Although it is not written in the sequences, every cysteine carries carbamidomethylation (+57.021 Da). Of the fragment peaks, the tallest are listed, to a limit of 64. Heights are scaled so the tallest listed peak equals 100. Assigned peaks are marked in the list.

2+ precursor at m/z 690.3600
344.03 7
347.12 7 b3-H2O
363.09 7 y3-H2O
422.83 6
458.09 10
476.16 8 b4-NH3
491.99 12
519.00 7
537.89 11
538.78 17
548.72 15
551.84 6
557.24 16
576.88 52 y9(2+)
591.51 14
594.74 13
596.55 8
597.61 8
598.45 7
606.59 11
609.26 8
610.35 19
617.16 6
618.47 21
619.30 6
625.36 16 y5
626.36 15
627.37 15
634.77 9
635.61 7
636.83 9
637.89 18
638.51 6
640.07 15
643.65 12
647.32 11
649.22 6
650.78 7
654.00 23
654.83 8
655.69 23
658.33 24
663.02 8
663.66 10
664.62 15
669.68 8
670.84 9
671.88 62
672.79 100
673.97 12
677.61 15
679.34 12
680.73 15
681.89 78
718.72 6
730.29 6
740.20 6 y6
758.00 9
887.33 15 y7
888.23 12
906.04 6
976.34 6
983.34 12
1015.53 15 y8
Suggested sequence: LNHKFDLMYAK
Confidence in the match: 0.99
Modifications: none
Calculated mass: 1378.7067 Da
Cleavages seen: 5 of 10
Protein match: Tubulin alpha chain (PIBRA_LOCUS14161, A0A9P0U120)
Residues the ladder does not order: L1-N2, L7-K11

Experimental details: Sample organism: Pieris rapae rapae. The sample: health: wild-caught adult male. Proteins were subjected to digestion with trypsin. Recorded with CID fragmentation (instrument: Orbitrap Fusion Lumos). Fragment masses are of low resolution, good to about 0.5 m/z.